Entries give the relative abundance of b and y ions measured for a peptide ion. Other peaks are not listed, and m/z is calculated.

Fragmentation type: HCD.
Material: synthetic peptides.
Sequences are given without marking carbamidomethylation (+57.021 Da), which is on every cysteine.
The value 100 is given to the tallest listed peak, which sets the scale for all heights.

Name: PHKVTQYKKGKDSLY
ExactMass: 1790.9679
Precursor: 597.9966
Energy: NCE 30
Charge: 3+
mz: [182.081, 235.119, 295.165, 363.214, 405.721, 462.282, 551.301, 555.825, 665.854, 682.341, 705.896, 715.388, 805.954, 810.436, 854.452, 938.531, 1330.700]
I: [100, 52, 22, 12, 19, 16, 14, 20, 22, 30, 20, 45, 59, 51, 25, 14, 16]
assignment: ["y1+", "b2+", "y2+", "b3+", "y7++", "b4+", "y9++", "b9++", "y11++", "y6+", "b12++", "y12++", "b14++", "y7+", "b7+", "y8+", "y11+"]

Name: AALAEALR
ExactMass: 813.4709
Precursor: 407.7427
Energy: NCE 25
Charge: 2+
mz: [143.081, 175.119, 256.166, 288.203, 327.203, 336.706, 359.240, 372.224, 488.283, 559.320, 672.404, 743.441]
I: [23, 4, 21, 3, 4, 28, 14, 2, 54, 100, 54, 5]
assignment: ["b2+", "y1+", "b3+", "y2+", "b4+", "y6++", "y3+", "y7++", "y4+", "y5+", "y6+", "y7+"]

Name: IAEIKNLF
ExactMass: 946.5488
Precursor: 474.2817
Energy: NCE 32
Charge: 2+
mz: [166.086, 185.128, 279.170, 314.171, 393.213, 427.255, 521.308, 555.350, 634.392, 669.393, 763.435, 782.477, 834.472]
I: [63, 100, 5, 39, 5, 9, 71, 3, 40, 67, 38, 9, 58]
assignment: ["y1+", "b2+", "y2+", "b3+", "y3+", "b4+", "y4+", "b5+", "y5+", "b6+", "y6+", "b7+", "y7+"]

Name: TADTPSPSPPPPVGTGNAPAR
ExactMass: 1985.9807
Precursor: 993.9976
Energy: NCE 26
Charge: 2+
mz: [343.209, 389.167, 414.246, 573.251, 585.310, 615.833, 686.358, 707.875, 743.379, 757.336, 799.918, 850.442, 854.389, 907.955, 939.501, 951.442, 1036.553, 1133.606, 1230.659, 1244.616, 1317.691, 1414.744, 1501.776, 1598.828]
I: [10, 14, 2, 17, 5, 50, 2, 21, 10, 31, 100, 19, 5, 5, 5, 5, 12, 17, 64, 2, 5, 29, 2, 5]
assignment: ["y3+", "b4+", "y4+", "b6+", "y6+", "y13++", "y7+", "y15++", "y8+", "b8+", "y17++", "y18++", "b9+", "y19++", "y10+", "b10+", "y11+", "y12+", "y13+", "b13+", "y14+", "y15+", "y16+", "y17+"]

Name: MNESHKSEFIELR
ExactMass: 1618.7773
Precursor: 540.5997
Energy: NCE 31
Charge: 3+
mz: [175.119, 246.091, 265.668, 288.203, 339.203, 364.163, 375.133, 407.679, 417.246, 472.201, 511.287, 530.330, 545.735, 579.817, 599.224, 623.333, 666.798, 677.398, 687.854, 744.876, 806.441, 893.473, 943.394, 1021.568, 1090.462, 1158.627, 1245.659]
I: [11, 23, 2, 41, 3, 2, 5, 2, 31, 5, 10, 29, 5, 25, 2, 35, 2, 29, 36, 100, 12, 44, 2, 18, 2, 2, 1]
assignment: ["y1+", "b2+", "y4++", "y2+", "y5++", "b6++", "b3+", "b7++", "y3+", "b8++", "y8++", "y4+", "b9++", "y9++", "b5+", "y10++", "b11++", "y5+", "y11++", "y12++", "y6+", "y7+", "b8+", "y8+", "b9+", "y9+", "y10+"]

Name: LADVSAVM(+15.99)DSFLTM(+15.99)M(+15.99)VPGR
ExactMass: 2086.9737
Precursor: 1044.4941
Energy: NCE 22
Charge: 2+
mz: [300.155, 329.193, 399.224, 428.262, 486.256, 557.293, 575.297, 656.361, 722.332, 803.397, 823.380, 845.386, 894.920, 918.424, 936.464, 952.434, 1005.456, 1083.533, 1152.524, 1170.565, 1265.608, 1285.592, 1432.627, 1531.695, 1602.732, 1660.727, 1689.765, 1759.795]
I: [3, 100, 6, 10, 6, 10, 6, 16, 13, 6, 26, 6, 6, 6, 16, 6, 6, 10, 6, 10, 13, 16, 32, 16, 10, 3, 10, 39]
assignment: ["b3+", "y3+", "b4+", "y4+", "b5+", "b6+", "y5+", "b7+", "y6+", "b8+", "y7+", "y15++", "y16++", "b9+", "y8+", "y17++", "b10+", "y9+", "b11+", "y10+", "b12+", "y11+", "y12+", "y13+", "y14+", "b15+", "y15+", "b16+"]

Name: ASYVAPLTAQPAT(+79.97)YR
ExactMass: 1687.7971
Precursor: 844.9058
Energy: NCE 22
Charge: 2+
mz: [175.119, 322.140, 338.182, 421.208, 492.245, 599.287, 634.805, 684.340, 702.382, 765.871, 987.430, 1099.578, 1197.566, 1268.604]
I: [6, 9, 6, 28, 45, 45, 51, 6, 4, 8, 5, 19, 100, 35]
assignment: ["y1+", "b3+", "y2+", "b4+", "b5+", "y10++", "y11++", "y12++", "b7+", "y13++", "y8+", "b11+", "y10+", "y11+"]

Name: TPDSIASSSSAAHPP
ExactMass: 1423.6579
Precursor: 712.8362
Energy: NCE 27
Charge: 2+
mz: [116.071, 213.123, 314.135, 350.182, 401.167, 514.251, 585.288, 606.778, 655.305, 662.312, 666.321, 753.353, 840.385, 911.422, 1024.506, 1075.490, 1212.549, 1226.565]
I: [5, 100, 15, 16, 25, 20, 18, 17, 11, 18, 12, 12, 47, 75, 11, 9, 29, 12]
assignment: ["y1+", "y2+", "b3+", "y3+", "b4+", "b5+", "b6+", "b13++", "b14++", "y14++", "y7+", "y8+", "y9+", "y10+", "y11+", "b12+", "b13+", "y13+"]

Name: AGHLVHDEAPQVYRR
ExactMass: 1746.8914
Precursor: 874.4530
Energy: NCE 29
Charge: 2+
mz: [175.119, 266.125, 379.209, 478.277, 615.336, 635.818, 685.352, 730.363, 741.894, 787.397, 810.424, 818.463, 838.934, 859.406, 889.500, 930.443, 1018.543, 1133.570, 1254.623, 1270.629, 1369.697, 1573.787]
I: [57, 34, 41, 48, 16, 9, 20, 100, 14, 6, 25, 16, 5, 38, 42, 19, 85, 15, 10, 22, 6, 23]
assignment: ["y1+", "b3+", "b4+", "b5+", "b6+", "y10++", "y11++", "b7+", "y12++", "b14++", "y13++", "y6+", "y14++", "b8+", "y7+", "b9+", "y8+", "y9+", "b12+", "y10+", "y11+", "b14+"]

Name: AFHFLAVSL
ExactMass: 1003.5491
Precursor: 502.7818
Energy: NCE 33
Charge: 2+
mz: [110.071, 132.102, 219.134, 356.172, 503.240, 616.324, 687.361, 786.430, 873.462]
I: [13, 64, 100, 46, 34, 46, 79, 14, 4]
assignment: ["imm. H", "y1+", "y2+", "b3+", "b4+", "b5+", "b6+", "b7+", "b8+"]

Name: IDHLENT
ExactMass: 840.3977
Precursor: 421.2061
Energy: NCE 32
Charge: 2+
mz: [120.066, 229.118, 234.108, 240.134, 304.656, 366.177, 479.261, 608.304, 722.347]
I: [44, 3, 4, 2, 3, 100, 22, 30, 7]
assignment: ["y1+", "b2+", "y2+", "b4++", "b5++", "b3+", "b4+", "b5+", "b6+"]